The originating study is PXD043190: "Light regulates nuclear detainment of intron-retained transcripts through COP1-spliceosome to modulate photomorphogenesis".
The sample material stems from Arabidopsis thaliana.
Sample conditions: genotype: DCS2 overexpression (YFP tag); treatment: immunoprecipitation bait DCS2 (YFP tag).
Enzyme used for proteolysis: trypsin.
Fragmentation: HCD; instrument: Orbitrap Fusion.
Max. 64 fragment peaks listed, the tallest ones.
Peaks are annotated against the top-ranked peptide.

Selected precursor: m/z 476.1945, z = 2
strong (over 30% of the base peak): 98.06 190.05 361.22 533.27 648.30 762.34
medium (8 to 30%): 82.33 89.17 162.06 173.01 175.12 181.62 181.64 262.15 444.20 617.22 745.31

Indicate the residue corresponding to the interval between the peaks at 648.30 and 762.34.
Here the gap is 114.04, a match for asparagine (N) with its residue mass of 114.04.

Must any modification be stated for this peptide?
Modified: yes (acetylation on the N-terminus and oxidation on M1).

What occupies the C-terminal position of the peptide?
R = arginine.

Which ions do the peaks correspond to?
ion	m/z
y1	175.12
y2	262.15
y3	361.22
y5	533.27
y6	648.30
y7	762.34
b1	190.05
y7-NH3	745.31
a1	162.06
prec-CH4SO++	444.20

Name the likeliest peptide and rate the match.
{"[+42.0106]-M[+15.9949]NDGDVSR": "99%"}